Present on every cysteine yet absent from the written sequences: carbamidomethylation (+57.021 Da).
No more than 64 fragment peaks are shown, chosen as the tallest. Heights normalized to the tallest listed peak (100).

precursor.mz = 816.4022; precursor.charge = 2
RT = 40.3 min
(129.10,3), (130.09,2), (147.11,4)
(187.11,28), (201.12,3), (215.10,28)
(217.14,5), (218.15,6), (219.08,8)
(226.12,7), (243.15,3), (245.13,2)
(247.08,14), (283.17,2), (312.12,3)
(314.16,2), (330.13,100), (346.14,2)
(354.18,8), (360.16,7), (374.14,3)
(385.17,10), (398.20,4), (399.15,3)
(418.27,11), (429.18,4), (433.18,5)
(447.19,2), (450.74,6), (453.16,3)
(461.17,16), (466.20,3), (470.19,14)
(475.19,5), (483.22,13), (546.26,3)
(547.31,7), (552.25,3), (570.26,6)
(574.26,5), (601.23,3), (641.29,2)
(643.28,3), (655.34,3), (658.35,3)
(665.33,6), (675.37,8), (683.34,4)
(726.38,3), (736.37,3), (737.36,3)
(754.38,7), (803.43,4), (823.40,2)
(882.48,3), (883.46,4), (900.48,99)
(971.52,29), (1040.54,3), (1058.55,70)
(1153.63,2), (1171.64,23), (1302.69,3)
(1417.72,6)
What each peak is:
  129.10 y1-H2O
  130.09 y1-NH3
  147.11 y1
  187.11 a2
  201.12 y2-NH3
  215.10 b2
  217.14 internal ML-CO
  218.15 y2
  219.08 internal DM-CO
  226.12 internal PQ
  245.13 internal ML
  247.08 internal DM
  312.12 b3-H2O
  330.13 b3
  346.14 internal VDM
  354.18 internal PQQ
  360.16 internal DML
  418.27 y4
  433.18 a4
  447.19 internal DMLS
  450.74 y8^2
  461.17 b4
  483.22 internal PQQE
  546.26 a5
  547.31 y5
  570.26 internal PQQES
  574.26 b5
  643.28 b6-H2O
  658.35 y6-NH3
  675.37 y6
  683.34 internal PQQESL
  803.43 y7
  882.48 y8-H2O
  883.46 y8-NH3
  900.48 y8
  971.52 y9
  1040.54 y10-H2O
  1058.55 y10
  1153.63 y11-H2O
  1171.64 y11
  1302.69 y12
  1417.72 y13
Candidates: {"DVDMLSAPQQESLAK": 0.99}
Chemical formula: C68H114N18O26S
Calculated mass: 1630.7872 Da
Bond coverage: 12 of 14
Protein: Uncharacterized protein LOC113496134 (LOC113496134, A0A7E5VRY9)
Protein positions: 384-398
Organism: Trichoplusia ni
Residues the ladder does not order: D1-V2, S12-L13

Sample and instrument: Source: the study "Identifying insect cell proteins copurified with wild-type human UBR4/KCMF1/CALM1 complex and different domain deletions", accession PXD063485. Taxonomy: Trichoplusia ni. Protein digestion was performed with trypsin. The instrument was Orbitrap Exploris 480, and the fragmentation method was HCD.